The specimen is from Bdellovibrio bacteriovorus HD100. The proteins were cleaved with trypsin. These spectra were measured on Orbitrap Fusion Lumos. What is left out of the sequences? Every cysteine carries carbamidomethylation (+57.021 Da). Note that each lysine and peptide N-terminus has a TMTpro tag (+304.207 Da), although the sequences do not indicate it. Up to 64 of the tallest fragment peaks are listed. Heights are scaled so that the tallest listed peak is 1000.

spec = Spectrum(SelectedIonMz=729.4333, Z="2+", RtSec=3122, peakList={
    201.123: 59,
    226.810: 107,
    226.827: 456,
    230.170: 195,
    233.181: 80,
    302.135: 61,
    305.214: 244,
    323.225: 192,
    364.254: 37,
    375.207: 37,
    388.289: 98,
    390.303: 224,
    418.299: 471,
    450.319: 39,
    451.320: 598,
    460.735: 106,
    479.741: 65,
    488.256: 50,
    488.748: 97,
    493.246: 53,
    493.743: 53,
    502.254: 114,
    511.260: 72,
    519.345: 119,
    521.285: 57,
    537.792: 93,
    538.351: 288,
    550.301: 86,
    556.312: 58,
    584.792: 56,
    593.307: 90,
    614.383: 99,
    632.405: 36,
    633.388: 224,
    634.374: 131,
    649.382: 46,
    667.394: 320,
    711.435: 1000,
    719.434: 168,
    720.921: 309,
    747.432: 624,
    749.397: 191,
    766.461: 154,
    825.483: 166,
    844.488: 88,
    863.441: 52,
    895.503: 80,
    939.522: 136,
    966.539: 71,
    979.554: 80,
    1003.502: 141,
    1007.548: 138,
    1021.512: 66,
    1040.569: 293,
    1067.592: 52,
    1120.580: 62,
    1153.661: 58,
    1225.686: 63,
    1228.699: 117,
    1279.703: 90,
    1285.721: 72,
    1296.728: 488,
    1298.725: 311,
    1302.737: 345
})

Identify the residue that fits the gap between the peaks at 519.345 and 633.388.
Difference 114.043, in line with asparagine (N) (residue mass 114.043).

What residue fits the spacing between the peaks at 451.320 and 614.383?
The step is 163.063; tyrosine (Y) has residue mass 163.063 and matches it.

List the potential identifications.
{"LTNNPYK": "99%"}

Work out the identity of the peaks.
305.21 = cleaved tag, 390.30 = a1, 418.30 = b1, 451.32 = y1, 519.35 = b2, 614.38 = y2, 633.39 = b3, 711.44 = y3, 719.43 = a4, 720.92 = parent-NH3++, 747.43 = b4, 825.48 = y4, 844.49 = b5, 939.52 = y5, 979.55 = a6, 1007.55 = b6, 1040.57 = y6
Another precursor seems to contribute: SELDNGTVTAEVESK, 3+, precursor 729.72. Ions: 521.29 = b2, 538.35 = y2, 634.37 = b3, 667.39 = y3, 749.40 = b4, 766.46 = y4, 863.44 = b5, 895.50 = y5, 966.54 = y6, 1021.51 = b7, 1067.59 = y7, 1120.58 = b8